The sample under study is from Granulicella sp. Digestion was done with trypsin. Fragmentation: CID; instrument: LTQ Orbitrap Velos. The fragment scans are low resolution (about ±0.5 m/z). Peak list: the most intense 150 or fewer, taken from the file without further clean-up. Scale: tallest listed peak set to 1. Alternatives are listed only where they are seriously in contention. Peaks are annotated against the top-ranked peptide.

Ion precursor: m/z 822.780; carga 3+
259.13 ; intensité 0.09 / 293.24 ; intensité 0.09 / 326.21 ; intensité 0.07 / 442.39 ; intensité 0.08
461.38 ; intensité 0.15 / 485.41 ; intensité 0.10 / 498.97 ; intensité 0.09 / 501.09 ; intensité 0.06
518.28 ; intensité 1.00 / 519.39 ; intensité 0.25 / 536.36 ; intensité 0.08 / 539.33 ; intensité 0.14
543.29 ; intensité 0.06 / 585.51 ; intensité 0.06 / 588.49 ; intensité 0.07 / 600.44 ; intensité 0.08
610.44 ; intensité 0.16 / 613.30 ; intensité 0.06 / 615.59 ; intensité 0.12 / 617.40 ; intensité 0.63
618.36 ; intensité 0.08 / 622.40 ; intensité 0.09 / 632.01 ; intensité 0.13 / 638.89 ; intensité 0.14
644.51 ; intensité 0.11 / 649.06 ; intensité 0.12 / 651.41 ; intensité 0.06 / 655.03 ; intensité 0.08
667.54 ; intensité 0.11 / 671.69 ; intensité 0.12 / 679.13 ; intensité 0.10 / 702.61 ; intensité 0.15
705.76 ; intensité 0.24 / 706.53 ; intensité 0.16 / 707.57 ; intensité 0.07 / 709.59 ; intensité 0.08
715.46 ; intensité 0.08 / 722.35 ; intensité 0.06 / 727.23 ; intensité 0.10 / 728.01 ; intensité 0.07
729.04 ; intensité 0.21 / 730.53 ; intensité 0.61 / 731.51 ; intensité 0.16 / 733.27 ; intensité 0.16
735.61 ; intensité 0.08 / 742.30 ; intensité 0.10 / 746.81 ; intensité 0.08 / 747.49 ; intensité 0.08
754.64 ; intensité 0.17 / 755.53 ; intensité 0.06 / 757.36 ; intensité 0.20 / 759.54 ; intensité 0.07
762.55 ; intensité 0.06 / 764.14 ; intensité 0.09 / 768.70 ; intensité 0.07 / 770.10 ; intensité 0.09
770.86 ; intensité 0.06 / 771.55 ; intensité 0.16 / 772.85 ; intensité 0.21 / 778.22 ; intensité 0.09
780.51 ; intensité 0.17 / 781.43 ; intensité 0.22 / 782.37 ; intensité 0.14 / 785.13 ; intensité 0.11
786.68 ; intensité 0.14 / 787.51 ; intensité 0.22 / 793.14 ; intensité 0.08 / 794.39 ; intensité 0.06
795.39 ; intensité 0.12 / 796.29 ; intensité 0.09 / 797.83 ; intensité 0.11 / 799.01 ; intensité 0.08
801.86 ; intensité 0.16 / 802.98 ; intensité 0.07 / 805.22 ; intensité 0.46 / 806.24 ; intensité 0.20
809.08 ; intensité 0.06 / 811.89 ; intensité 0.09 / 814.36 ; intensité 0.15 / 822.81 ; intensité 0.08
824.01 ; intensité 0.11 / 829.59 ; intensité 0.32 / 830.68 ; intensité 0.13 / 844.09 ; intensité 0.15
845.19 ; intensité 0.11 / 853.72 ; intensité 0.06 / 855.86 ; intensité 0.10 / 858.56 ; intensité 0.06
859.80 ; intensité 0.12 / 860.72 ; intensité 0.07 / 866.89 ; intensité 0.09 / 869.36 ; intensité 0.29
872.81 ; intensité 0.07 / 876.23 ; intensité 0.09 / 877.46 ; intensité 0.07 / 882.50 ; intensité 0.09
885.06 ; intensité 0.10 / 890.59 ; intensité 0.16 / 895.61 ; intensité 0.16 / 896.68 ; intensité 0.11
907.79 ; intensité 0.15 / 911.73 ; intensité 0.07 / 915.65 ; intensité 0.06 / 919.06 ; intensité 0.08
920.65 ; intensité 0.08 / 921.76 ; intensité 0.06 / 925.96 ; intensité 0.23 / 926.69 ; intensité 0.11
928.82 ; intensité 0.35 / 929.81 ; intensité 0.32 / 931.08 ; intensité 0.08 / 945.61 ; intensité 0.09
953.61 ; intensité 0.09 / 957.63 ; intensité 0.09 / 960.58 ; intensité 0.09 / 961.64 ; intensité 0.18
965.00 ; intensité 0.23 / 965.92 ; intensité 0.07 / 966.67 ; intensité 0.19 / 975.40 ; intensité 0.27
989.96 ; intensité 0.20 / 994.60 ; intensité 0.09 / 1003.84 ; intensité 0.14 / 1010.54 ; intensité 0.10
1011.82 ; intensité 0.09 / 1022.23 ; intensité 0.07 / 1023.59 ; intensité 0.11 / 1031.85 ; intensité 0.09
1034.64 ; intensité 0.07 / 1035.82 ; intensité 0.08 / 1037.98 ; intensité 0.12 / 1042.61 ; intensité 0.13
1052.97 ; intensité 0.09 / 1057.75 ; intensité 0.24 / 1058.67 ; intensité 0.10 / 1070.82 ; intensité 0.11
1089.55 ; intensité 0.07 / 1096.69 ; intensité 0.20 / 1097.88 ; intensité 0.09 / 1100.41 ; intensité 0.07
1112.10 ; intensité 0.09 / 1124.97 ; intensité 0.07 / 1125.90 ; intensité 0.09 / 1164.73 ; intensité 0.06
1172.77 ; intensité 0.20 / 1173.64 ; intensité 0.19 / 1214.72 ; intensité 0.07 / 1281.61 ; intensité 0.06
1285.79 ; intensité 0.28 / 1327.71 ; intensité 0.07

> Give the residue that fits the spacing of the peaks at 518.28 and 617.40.
The residue matching the gap of 99.12 is valine (V), residue mass 99.07.

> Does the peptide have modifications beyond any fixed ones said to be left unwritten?
Yes, it is modified: cyclisation to pyroglutamate on the N-terminus.

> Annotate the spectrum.
461.38 [y4] | 518.28 [y5] | 519.39 [y5 iso1] | 539.33 [b5] | 600.44 [y6-NH3] | 610.44 [b6] | 617.40 [y6] | 618.36 [y6 iso1] | 667.54 [b7] | 705.76 [b14(2+)] | 730.53 [y7] | 731.51 [y7 iso1] | 762.55 [b8-H2O] | 770.10 [b15(2+)] | 780.51 [b8] | 786.68 [y15(2+)] | 829.59 [y8] | 830.68 [y8 iso1] | 844.09 [y16(2+)] | 895.61 [b9] | 896.68 [b9 iso1] | 928.82 [y9 or y18(2+)] | 975.40 [b19(2+)] | 1003.84 [b20(2+)] | 1022.23 [y20(2+)] | 1057.75 [y10] | 1058.67 [y10 iso1] | 1164.73 [b12-NH3] | 1172.77 [y11] | 1285.79 [y12]

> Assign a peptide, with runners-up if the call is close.
1. (pyro)-QALKDAGIDASKIDEVVLVGGQTR, 0.99

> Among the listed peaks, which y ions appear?
y4, y5, y6, y7, y8, y10, y11, y12, y15, y16 and y20.

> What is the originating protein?
Chaperone protein DnaK (dnaK, A0A7W7ZFR0, Granulicella aggregans), residues 316 to 339.